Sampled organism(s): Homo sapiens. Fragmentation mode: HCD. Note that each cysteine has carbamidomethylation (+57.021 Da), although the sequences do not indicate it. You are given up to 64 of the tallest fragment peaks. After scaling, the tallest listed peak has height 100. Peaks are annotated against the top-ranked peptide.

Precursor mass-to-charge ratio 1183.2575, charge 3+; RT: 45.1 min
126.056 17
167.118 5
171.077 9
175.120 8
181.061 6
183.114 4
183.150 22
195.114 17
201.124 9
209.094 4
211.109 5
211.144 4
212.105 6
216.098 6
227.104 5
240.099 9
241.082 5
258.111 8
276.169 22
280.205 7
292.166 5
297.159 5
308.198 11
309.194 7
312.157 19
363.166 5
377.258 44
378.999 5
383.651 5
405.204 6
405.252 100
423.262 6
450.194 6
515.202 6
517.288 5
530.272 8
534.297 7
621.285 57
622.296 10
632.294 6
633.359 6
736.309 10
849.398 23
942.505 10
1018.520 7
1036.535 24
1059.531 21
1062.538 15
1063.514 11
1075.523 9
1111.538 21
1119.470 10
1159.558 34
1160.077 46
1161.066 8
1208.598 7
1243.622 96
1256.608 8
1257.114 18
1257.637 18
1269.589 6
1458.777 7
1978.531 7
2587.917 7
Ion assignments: 175.120 [y1] | 276.169 [y2] | 405.204 [y3] | 621.285 [y5] | 736.309 [y6] | 849.398 [y7] | 1059.531 [y9] | 530.272 [y9(2+)] | 1243.622 [y11] | 1159.558 [y21(2+)] | 1256.608 [y23(2+)] | 632.294 [b6] | 1036.535 [b10] | 211.109 [b2-H2O] | 312.157 [b3-H2O] | 1018.520 [b10-H2O] | 201.124 [a2] | 292.166 [internal PPP] | 297.159 [internal PAQ] | 308.198 [internal PPL] | 405.252 [internal PPPL] | 1257.114 [y23(2+)+i]
Best hit: EVTSSQPPPLPPPPPPAQETQEPSPILDSEETR (prob. 90%)
Modifications: none; Precursor mass error: +4.0 ppm; Explained intensity: 54%; Bonds covered: 11 of 32; Protein match: Drebrin (DBN1, Q16643); Residues whose order the peaks leave open: E1-Q6, P7-L10, P13-E22, P23-S24, P25-I26, S29-E30